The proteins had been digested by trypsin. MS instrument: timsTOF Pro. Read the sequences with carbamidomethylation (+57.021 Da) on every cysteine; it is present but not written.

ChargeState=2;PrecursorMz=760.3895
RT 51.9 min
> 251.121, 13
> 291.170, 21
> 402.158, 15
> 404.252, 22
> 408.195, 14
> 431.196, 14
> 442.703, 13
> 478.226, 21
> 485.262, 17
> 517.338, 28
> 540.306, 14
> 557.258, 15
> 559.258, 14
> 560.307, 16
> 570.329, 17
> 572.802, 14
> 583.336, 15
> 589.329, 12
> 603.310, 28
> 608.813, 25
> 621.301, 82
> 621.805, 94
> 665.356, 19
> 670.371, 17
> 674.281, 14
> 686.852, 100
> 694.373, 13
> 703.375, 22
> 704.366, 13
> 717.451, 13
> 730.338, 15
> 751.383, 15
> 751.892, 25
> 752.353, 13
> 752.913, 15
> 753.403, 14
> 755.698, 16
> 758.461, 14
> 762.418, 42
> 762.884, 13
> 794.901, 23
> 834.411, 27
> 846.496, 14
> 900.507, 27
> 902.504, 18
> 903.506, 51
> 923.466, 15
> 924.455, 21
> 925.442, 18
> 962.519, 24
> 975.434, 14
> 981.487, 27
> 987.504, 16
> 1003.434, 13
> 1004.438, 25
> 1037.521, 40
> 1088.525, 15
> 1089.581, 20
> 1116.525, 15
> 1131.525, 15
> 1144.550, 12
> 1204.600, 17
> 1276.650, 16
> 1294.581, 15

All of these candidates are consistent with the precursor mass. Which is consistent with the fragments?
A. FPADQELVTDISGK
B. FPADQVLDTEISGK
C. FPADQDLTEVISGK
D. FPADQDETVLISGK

Selected: D, FPADQDETVLISGK. A count of matched b and y ions gives 8 for A, 8 for B, 10 for C and 13 for D.

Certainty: almost certain, 99%
Marked peaks:
y(3): 291.170
y(4): 404.252
b(4): 431.196
y(5): 517.338
b(5): 559.258
b(6): 674.281
y(13)++: 686.852
y(7): 717.451
p-H2O++: 751.383
y(8): 846.496
b(9): 1003.434
a(10): 1088.525
y(10): 1089.581
b(10): 1116.525
y(11): 1204.600